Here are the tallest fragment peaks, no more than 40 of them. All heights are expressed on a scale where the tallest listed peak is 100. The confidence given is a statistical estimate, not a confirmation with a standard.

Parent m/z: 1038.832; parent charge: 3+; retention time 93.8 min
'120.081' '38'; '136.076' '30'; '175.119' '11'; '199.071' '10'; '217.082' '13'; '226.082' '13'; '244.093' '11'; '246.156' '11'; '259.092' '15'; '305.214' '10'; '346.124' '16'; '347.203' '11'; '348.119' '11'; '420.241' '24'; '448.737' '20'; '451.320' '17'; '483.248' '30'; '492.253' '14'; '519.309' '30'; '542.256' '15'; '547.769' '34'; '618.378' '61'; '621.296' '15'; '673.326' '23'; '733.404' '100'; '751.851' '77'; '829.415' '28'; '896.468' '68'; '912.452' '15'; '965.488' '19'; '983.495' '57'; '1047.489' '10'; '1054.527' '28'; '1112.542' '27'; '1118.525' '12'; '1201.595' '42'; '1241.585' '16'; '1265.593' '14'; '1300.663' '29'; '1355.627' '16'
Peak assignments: 120.081 immonium F, 136.076 immonium Y, 175.119 y1, 199.071 SE-H2O internal, 217.082 SE internal, 226.082 EN-H2O internal, 244.093 EN internal, 246.156 y2, 259.092 EE internal, 305.214 whole tag, 346.124 SEE internal, 347.203 y3, 420.241 b1, 519.309 b2, 618.378 b3, 673.326 y6-CH4SO, 733.404 b4, 829.415 y8-CH4SO, 896.468 b5, 965.488 b6-H2O, 983.495 b6, 1047.489 y10-CH4SO, 1112.542 b7, 1118.525 y11-CH4SO, 1241.585 b8, 1265.593 y12-CH4SO, 1355.627 b9
Match: [TMTpro]-DVVDYSEENFAIVFAAM[Oxidation]GVNM[Oxidation]ETAR
Chance of being right: 0.99
Chemical formula: C129[13C]7H209N31[15N]2O46S2
Intensity explained: 67%
Observed mass: 3113.474 Da
Order not fixed by the main ion series: F10-E22

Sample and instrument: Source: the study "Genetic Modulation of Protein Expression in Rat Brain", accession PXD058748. The sample was taken from Rattus norvegicus. enzyme=trypsin. The instrument in this experiment was Orbitrap Fusion; ions were fragmented by HCD.